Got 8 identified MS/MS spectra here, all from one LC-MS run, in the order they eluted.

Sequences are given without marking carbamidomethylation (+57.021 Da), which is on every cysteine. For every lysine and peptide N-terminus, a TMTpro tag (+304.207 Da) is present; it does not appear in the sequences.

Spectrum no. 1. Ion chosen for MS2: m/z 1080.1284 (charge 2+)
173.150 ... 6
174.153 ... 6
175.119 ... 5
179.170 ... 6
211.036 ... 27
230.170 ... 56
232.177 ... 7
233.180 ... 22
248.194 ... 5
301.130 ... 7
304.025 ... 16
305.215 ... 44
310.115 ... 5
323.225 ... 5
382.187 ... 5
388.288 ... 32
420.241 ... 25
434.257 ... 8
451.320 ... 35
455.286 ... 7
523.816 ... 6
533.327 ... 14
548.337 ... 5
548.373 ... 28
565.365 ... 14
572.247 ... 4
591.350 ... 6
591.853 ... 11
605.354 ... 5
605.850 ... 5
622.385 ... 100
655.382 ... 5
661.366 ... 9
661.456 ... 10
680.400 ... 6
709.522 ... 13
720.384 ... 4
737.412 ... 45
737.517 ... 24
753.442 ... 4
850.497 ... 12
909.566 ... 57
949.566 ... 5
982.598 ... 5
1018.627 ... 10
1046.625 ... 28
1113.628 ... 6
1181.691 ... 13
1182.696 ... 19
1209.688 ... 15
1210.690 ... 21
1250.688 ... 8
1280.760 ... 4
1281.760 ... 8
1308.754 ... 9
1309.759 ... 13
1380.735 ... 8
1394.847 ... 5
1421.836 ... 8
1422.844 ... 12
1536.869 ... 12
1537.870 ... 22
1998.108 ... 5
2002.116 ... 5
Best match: KGDHYVLN(+0.98)GNK at M+1 90%
Neutral mass: 2158.242 Da (M+1 peak)
Peak assignments:
301.130	int. HY
305.215	whole tag
310.115	int. GDH
451.320	y1+
548.337	y2-NH3+
565.365	y2+
622.385	y3+
709.522	a1+
720.384	y4-NH3+
737.412	y4+
737.517	b1+
850.497	y5+
909.566	b3+
949.566	y6+
1018.627	a4+
1046.625	b4+
1181.691	a5+
1182.696	a5+ isotope
1209.688	b5+
1210.690	b5+ isotope
1280.760	a6+
1281.760	a6+ isotope
1308.754	b6+
1309.759	b6+ isotope
1421.836	b7+
1422.844	b7+ isotope
1536.869	b8+
1537.870	b8+ isotope

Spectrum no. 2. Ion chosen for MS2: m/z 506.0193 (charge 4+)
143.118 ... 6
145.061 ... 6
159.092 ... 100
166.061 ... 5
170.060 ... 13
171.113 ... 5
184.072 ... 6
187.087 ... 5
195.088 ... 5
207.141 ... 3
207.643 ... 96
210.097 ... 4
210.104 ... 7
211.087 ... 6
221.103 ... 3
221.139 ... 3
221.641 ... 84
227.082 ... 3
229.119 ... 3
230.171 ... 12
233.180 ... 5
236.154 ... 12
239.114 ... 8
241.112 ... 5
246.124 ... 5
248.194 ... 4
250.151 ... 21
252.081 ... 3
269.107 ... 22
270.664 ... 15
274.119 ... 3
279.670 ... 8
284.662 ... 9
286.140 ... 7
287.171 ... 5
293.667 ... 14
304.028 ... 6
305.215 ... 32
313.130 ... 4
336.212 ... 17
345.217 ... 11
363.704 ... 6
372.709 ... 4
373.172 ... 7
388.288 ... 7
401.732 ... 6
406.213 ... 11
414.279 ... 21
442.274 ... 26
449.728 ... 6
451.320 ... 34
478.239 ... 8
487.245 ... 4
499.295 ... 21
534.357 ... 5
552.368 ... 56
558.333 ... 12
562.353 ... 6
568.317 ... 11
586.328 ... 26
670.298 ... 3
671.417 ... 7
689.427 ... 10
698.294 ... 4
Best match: HGSWGSGLDMHTK 99%
Neutral mass: 2020.048 Da
Peak assignments:
143.118	int. GL-CO
145.061	int. GS
159.092	imm. W
171.113	int. GL
221.103	int. HT-H2O
221.641	b1++
229.119	int. LD
239.114	int. HT
241.112	int. MH-CO
246.124	int. SW-CO
250.151	b2++
269.107	int. MH
274.119	int. SW
284.662	b3-H2O++
286.140	int. GLD
293.667	b3++
305.215	whole tag
336.212	y3-H2O++
345.217	y3++
373.172	int. SGLD
401.732	y4-H2O++
406.213	b5-H2O++
414.279	a1+
442.274	b1+
449.728	b6-H2O++
451.320	y1+
478.239	b7-H2O++
487.245	b7++
499.295	b2+
534.357	y2-H2O+
552.368	y2+
558.333	a3+
568.317	b3-H2O+
586.328	b3+
671.417	y3-H2O+
689.427	y3+

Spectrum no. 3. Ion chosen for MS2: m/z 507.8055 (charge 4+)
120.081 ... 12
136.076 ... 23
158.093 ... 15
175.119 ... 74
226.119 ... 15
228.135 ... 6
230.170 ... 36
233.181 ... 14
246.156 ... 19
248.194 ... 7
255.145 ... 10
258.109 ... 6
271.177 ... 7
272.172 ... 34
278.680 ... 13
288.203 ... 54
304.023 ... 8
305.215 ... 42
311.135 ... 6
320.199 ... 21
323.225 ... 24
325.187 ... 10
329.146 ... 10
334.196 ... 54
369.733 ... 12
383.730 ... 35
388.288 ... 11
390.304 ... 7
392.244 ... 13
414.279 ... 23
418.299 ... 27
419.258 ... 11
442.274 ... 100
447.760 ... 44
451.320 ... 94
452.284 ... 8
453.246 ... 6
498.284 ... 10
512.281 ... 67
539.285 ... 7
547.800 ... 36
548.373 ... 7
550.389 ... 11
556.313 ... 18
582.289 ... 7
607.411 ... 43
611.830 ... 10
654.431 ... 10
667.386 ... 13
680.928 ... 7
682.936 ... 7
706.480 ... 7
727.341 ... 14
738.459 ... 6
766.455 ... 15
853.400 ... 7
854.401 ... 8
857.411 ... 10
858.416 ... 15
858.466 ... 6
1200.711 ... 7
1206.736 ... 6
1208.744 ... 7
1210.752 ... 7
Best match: HPQVQEAQVVGVK at M+1 99%
Neutral mass: 2027.193 Da (M+1 peak)
Peak assignments:
226.119	int. PQ
228.135	int. QV
258.109	int. QE
305.215	whole tag
311.135	int. QEA-H2O
325.187	b3-H2O++
329.146	int. QEA
334.196	b3++
383.730	b4++
414.279	a1+
442.274	b1+
447.760	b5++
451.320	y1+
453.246	int. PQVQ
512.281	b6++
539.285	b7-NH3++
547.800	b7++
550.389	y2+
582.289	int. PQVQE
607.411	y3+
611.830	b8++
667.386	b3+
706.480	y4+
738.459	a4+
766.455	b4+

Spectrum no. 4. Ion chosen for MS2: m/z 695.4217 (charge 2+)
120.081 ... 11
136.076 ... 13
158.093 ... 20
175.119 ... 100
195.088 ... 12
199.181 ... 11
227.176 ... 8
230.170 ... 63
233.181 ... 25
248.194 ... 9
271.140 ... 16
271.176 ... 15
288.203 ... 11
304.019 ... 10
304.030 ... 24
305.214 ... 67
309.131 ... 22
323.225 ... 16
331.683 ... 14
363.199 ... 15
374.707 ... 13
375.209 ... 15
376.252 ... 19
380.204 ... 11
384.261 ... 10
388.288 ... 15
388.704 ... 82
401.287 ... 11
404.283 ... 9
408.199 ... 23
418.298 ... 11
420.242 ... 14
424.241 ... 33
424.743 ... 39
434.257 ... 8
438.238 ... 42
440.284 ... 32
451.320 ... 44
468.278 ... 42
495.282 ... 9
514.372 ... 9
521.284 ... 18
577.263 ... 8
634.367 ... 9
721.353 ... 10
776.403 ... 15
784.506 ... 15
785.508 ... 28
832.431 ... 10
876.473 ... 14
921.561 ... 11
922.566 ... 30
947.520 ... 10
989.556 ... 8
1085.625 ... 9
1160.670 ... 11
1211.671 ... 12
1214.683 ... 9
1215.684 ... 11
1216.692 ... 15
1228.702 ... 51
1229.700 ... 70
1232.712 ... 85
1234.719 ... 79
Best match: YHGNVILLR at M+1 99%
Neutral mass: 1388.829 Da (M+1 peak)
Peak assignments:
136.076	imm. Y
158.093	y1-NH3+
175.119	y1+
271.140	int. GNV
271.176	y2-NH3+
288.203	y2+
305.214	whole tag
309.131	int. HGN
384.261	y3-NH3+
388.704	b4++
401.287	y3+
408.199	int. HGNV
438.238	b5++
440.284	a1+
468.278	b1+
514.372	y4+
634.367	a3+
776.403	b4+
784.506	y7+
785.508	y7+ isotope
921.561	y8+
922.566	y8+ isotope

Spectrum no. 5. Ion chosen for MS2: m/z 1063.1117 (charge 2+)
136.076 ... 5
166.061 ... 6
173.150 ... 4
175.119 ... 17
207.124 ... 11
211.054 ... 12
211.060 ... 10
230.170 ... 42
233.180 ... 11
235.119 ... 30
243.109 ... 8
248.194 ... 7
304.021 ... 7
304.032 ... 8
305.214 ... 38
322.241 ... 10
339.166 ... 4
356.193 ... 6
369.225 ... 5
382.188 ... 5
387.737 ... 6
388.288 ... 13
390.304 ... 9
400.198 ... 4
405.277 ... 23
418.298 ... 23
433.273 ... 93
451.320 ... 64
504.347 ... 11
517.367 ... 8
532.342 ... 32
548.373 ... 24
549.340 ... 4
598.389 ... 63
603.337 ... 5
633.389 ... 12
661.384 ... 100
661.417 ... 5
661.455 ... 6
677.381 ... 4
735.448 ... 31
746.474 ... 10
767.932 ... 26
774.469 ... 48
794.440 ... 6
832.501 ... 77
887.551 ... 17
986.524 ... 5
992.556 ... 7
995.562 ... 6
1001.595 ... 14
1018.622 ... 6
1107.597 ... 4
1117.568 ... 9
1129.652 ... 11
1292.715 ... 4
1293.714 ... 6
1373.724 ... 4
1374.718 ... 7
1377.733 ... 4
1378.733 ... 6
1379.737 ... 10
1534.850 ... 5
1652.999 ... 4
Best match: QVEILNQYPHFK at M+1 99%
Neutral mass: 2124.209 Da (M+1 peak)
Peak assignments:
136.076	imm. Y
207.124	int. PH-CO
235.119	int. PH
243.109	int. NQ
305.214	whole tag
356.193	int. LNQ
382.188	int. PHF
405.277	a1+
433.273	b1+
451.320	y1+
504.347	a2+
532.342	b2+
598.389	y2+
633.389	a3+
661.384	b3+
735.448	y3+
746.474	a4+
774.469	b4+
832.501	y4+
887.551	b5+
995.562	y5+
1001.595	b6+
1129.652	b7+
1292.715	b8+
1293.714	b8+ isotope

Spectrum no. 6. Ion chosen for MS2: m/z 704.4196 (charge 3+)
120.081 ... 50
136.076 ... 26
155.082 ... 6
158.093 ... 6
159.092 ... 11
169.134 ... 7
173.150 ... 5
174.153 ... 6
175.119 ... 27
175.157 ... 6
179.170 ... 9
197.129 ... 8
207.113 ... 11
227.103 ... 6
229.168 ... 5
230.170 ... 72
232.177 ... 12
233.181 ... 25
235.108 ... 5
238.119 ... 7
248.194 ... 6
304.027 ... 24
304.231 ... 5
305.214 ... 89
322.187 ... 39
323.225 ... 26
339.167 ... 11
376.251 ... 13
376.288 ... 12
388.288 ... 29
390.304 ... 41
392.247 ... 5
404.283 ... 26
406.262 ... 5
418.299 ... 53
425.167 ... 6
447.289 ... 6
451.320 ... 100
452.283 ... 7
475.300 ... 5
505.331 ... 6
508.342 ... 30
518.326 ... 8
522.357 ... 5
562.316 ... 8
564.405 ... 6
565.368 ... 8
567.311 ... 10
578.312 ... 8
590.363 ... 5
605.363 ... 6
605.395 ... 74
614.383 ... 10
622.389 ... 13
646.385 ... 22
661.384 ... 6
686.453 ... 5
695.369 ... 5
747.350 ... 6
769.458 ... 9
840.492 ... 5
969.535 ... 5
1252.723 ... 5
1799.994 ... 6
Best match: IFGFAEEEKK at M+1 99%
Neutral mass: 2110.237 Da (M+1 peak)
Peak assignments:
120.081	imm. F
305.214	whole tag
390.304	a1+
418.299	b1+
451.320	y1+
565.368	b2+
622.389	b3+
769.458	b4+
840.492	b5+
969.535	b6+

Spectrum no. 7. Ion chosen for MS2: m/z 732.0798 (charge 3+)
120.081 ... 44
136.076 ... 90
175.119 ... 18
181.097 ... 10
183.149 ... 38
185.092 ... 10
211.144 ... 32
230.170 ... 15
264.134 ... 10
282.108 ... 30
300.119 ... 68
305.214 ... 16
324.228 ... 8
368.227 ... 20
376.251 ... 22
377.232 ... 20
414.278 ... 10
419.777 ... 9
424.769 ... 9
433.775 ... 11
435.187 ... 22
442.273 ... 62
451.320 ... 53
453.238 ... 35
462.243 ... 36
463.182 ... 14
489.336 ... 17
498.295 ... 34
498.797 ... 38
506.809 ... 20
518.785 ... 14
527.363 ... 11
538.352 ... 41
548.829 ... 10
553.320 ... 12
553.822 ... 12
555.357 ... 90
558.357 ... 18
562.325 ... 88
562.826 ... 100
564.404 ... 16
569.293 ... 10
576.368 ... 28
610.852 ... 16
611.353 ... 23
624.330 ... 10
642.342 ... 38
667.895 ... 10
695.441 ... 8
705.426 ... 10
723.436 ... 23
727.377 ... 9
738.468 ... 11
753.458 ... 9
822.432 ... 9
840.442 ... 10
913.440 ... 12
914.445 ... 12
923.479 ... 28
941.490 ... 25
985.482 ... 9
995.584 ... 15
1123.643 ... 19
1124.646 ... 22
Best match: YSSPTTIATVMSLSK 85%; alternatively something unlisted 15%
Neutral mass: 2193.218 Da
Peak assignments:
136.076	imm. Y
305.214	whole tag
451.320	y1+
538.352	y2+
562.325	y8-NH3++
562.826	y8-NH3++ isotope
624.330	b3-H2O+
642.342	b3+
738.468	y4+
822.432	b5-H2O+
840.442	b5+
923.479	b6-H2O+
941.490	b6+
1123.643	y8-NH3+
1124.646	y8-NH3+ isotope

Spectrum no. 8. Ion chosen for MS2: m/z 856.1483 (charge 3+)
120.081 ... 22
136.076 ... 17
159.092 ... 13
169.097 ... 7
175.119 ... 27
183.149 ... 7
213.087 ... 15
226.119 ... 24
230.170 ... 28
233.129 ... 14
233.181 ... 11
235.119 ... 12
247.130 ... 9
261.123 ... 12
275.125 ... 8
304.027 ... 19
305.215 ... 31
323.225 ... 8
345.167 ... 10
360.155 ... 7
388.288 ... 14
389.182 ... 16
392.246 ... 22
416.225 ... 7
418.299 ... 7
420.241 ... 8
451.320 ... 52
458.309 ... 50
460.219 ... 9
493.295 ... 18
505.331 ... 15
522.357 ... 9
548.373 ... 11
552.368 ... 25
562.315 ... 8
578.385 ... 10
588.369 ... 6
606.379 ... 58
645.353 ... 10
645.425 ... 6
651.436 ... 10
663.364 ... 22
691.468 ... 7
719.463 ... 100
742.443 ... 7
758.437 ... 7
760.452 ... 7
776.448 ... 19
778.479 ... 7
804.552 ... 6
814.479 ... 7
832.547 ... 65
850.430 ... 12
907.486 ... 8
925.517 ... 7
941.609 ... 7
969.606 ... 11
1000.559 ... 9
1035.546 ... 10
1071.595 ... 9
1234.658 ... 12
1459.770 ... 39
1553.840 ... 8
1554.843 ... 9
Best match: STLLIHHPQYAWLQDLGLR at M+1 99%
Neutral mass: 2565.423 Da (M+1 peak)
Peak assignments:
136.076	imm. Y
159.092	imm. W
175.119	y1+
226.119	int. PQ
235.119	int. HP
247.130	int. HH-CO
275.125	int. HH
305.215	whole tag
389.182	int. PQY
392.246	b1+
458.309	y4+
460.219	int. PQYA
493.295	b2+
578.385	a3+
588.369	b3-H2O+
606.379	b3+
691.468	a4+
719.463	b4+
804.552	a5+
814.479	y7+
832.547	b5+
941.609	a6+
969.606	b6+
1000.559	y8+
1071.595	y9+
1234.658	y10+
1459.770	y12+

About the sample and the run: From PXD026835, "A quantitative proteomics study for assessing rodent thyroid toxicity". The sample under study is from Rattus norvegicus. The sample: strain: Wistar (RjHan:WI), male; material: liver; fraction: 1. Proteolysis was carried out with trypsin. Precursors were fragmented using HCD; instrument: Q Exactive HF.